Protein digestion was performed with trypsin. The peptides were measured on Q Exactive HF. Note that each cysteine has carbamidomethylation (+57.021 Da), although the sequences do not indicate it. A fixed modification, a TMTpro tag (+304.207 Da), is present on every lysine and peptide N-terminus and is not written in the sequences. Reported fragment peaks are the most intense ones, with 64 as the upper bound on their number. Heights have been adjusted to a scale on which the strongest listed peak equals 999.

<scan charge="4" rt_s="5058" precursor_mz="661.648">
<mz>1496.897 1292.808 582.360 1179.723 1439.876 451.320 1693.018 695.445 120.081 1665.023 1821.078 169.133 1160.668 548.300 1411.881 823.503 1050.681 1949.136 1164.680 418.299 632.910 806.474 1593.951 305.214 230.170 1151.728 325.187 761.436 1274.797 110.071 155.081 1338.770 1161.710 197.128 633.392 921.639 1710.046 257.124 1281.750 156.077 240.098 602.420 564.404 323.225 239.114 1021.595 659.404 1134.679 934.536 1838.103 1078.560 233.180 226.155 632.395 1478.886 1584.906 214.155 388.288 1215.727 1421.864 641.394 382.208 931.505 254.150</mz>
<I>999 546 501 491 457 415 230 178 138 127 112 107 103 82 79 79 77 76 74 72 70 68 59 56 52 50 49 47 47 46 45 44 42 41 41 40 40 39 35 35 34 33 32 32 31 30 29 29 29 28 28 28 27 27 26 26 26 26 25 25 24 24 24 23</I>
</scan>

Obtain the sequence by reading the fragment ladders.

Precursor m/z = 661.648, charge = 4+, neutral mass = 2642.563 Da.

y series from the C-terminal end, starting value H2O + H+ (19.018):
y1 451.320: +432.302 = K(+304.21)
y2 582.360: +131.040 = M
y3 695.445: +113.085 = L/I
y4 823.503: +128.058 = Q
Between the last y ion and the whole peptide (MH+): 1820.07 = residues left unassigned

Stepping through the b ions from the N-terminus, beginning from a proton (1.007):
b1 418.299: +417.292 = L/I with the terminal +304.21
b3 921.639: +503.340 = a gap that could be A + K(+304.21)
b4 1050.681: +129.042 = E
b5 1179.723: +129.042 = E
b6 1292.808: +113.085 = L/I
b7 1439.876: +147.068 = F
b8 1496.897: +57.021 = G
b9 1593.951: +97.054 = P
b10 1693.018: +99.067 = V
b11 1821.078: +128.060 = Q
b12 1949.136: +128.058 = Q
From the last b ion to the whole peptide (MH+ - H2O): 676.42 = residues left unassigned

Together the steps give L<gap 503.340>EELFGPVQQLMK, with each open stretch written as its mass. Each L may be isoleucine.

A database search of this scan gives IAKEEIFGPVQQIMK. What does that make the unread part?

503.340 = AK[TMTpro] (calculated 503.339)
Peptide mass: 2642.565 Da (calculated).

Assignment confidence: firm, 99%
Explained peaks: F immonium = 120.081; internal GP = 155.081; internal PV-CO = 169.133; internal PV = 197.128; internal GPV = 254.150; internal QQ = 257.124; intact tag = 305.214; internal PVQ = 325.187; internal GPVQ = 382.208; b_1 = 418.299; y_1 = 451.320; y_2 = 582.360; internal AKE = 633.392; y_3 = 695.445; y_4-NH3 = 806.474; y_4 = 823.503; b_3 = 921.639; y_5-NH3 = 934.536; b_4 = 1050.681; a_5 = 1151.728; b_5-H2O = 1161.710; b_5 = 1179.723; b_6-H2O = 1274.797; b_6 = 1292.808; a_7 = 1411.881; b_7-H2O = 1421.864; b_7 = 1439.876; b_8-H2O = 1478.886; b_8 = 1496.897; b_9 = 1593.951; a_10 = 1665.023; b_10 = 1693.018; b_11 = 1821.078; b_12 = 1949.136